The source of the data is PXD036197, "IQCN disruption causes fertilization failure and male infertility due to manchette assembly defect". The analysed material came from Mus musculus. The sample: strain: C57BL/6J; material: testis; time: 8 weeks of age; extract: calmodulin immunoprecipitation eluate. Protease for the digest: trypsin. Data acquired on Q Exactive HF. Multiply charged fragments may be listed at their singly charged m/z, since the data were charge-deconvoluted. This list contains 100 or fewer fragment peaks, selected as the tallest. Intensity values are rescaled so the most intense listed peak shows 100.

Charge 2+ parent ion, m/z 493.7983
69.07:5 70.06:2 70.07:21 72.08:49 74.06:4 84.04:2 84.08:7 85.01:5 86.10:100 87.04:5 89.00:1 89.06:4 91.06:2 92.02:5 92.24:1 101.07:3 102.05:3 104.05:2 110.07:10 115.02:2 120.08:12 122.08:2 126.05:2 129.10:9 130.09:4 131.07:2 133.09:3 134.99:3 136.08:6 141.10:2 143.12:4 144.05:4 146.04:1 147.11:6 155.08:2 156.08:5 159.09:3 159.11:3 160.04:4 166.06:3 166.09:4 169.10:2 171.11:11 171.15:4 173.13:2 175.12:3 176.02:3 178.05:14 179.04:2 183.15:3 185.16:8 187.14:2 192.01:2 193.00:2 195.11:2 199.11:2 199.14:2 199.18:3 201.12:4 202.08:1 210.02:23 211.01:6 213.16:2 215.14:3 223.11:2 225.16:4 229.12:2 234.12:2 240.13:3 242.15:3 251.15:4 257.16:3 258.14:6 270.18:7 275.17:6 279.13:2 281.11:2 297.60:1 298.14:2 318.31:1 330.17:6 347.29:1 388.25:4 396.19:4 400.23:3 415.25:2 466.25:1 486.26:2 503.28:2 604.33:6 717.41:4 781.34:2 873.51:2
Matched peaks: 147.11 is y1, 275.17 is y2, 388.25 is y3, 503.28 is y4, 604.33 is y5, 717.41 is y6, 171.11 is b2, 270.18 is b3, 129.10 is y1-H2O, 130.09 is y1-NH3, 257.16 is y2-H2O, 258.14 is y2-NH3, 486.26 is y4-NH3, 400.23 is y7-NH3 2+, 143.12 is a2, 185.16 is int. VL-CO, 187.14 is int. LT-CO, 201.12 is int. DI-CO, 213.16 is int. VL, 215.14 is int. LT, 229.12 is int. DI, 242.15 is int. IQ, 330.17 is int. LTD, 72.08 is immonium V, 74.06 is immonium T, 84.04 is immonium Q-NH3, 84.08 is immonium K-NH3, 86.10 is immonium L/I, 101.07 is immonium Q
Putative IDs:
* IGVLTDIQK | high
PTMs: none
Formula: C44H79N11O14
Calculated monoisotopic mass: 985.5808 Da
Error: +1.3 ppm
Share of listed intensity explained: 53%
Backbone bonds with an ion: 7 of 8
Protein: Kinesin-like protein KIF2B (Kif2b, Q8C0N1)
Location: 644-652
Protein's organism: Mus musculus
Order not shown by the fragments: I1-G2